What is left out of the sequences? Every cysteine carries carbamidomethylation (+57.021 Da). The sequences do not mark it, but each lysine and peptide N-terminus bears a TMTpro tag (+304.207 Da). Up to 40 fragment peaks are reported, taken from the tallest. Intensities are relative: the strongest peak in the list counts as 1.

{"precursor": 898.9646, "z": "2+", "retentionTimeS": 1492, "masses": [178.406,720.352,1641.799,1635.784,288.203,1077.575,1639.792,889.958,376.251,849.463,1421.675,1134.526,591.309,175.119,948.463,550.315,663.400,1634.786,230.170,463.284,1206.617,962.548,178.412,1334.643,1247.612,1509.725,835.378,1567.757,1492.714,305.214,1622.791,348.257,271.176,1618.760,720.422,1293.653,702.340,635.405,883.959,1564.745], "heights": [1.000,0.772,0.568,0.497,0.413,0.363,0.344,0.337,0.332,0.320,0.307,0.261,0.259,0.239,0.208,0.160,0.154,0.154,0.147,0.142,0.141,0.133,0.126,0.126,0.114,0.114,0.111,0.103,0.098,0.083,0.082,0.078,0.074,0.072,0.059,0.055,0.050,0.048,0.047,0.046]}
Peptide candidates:
1. ASSLGEIDESSELR	confident
Formula: C68[13C]7H126N18[15N]2O30; Monoisotopic mass: 1795.9124 Da; Bonds covered: 12 of 13; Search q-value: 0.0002; Protein: Serine/threonine-protein kinase N2 (PKN2, Q16513); Protein positions: 581-594; Observed mass: 1795.915 Da; Stretches of unproven order: S11-E12
Annotated peaks: y1 = 175.12, y2 = 288.20, y5 = 591.31, y6 = 720.35, y7 = 835.38, y8 = 948.46, y10 = 1134.53, y11 = 1247.61, y12 = 1334.64, y13 = 1421.68, b1 = 376.25, b2 = 463.28, b3 = 550.32, b4 = 663.40, b5 = 720.42, b6 = 849.46, b7 = 962.55, b8 = 1077.58, b9 = 1206.62, b10 = 1293.65, b12 = 1509.73, y2-NH3 = 271.18, y6-H2O = 702.34, a1 = 348.26, a4 = 635.41, precursor-H2O²⁺ = 889.96, tag ion = 305.21

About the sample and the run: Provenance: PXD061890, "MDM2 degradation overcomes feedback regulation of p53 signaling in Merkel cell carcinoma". Sample source (organism): Homo sapiens. Proteolysis was carried out with trypsin. Mass spectrometer: Orbitrap Fusion Lumos. Fragmentation method: HCD.